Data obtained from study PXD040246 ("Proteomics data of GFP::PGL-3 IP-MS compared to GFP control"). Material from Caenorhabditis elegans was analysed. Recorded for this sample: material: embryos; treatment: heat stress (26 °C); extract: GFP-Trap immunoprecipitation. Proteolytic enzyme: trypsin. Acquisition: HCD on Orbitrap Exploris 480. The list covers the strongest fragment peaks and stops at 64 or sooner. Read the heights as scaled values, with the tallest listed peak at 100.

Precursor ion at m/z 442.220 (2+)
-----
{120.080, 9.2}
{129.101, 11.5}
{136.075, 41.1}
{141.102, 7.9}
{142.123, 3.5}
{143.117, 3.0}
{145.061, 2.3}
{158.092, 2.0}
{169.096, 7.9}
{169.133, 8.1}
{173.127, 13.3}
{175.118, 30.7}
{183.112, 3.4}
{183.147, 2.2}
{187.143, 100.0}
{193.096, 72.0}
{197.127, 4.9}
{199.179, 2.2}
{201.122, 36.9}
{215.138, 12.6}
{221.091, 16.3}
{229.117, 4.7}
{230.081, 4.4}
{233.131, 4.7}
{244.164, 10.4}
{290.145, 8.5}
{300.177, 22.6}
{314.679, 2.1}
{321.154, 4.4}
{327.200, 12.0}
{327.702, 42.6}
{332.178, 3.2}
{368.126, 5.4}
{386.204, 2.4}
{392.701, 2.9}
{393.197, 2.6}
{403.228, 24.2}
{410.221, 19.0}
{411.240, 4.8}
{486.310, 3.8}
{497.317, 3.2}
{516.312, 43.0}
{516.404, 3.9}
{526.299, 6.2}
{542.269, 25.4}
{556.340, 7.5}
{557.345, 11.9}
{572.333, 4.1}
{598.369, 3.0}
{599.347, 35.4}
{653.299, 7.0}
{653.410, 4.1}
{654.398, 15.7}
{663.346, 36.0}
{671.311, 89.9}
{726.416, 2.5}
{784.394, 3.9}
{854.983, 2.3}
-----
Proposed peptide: GYM[+15.9949]LLDR
Confidence: near certain
Chemical formula: C38H62N10O12S | Calculated mass: 882.4269 Da | Backbone bonds with an ion: 5 of 6 | Protein match: Fatty acid synthase (fasn-1, P91871) | Residues: 504-510 | Species: Caenorhabditis elegans | Neutral mass: 882.425 Da
Marked peaks: 136.075 [Y immonium], 158.092 [y1-NH3], 175.118 [y1], 193.096 [a2], 221.091 [b2], 290.145 [y2], 300.177 [y5-CH4SO 2+], 332.178 [y5 2+], 368.126 [b3], 386.204 [y3-NH3], 403.228 [y3], 410.221 [precursor-CH4SO 2+], 516.312 [y4], 599.347 [y5-CH4SO], 663.346 [y5]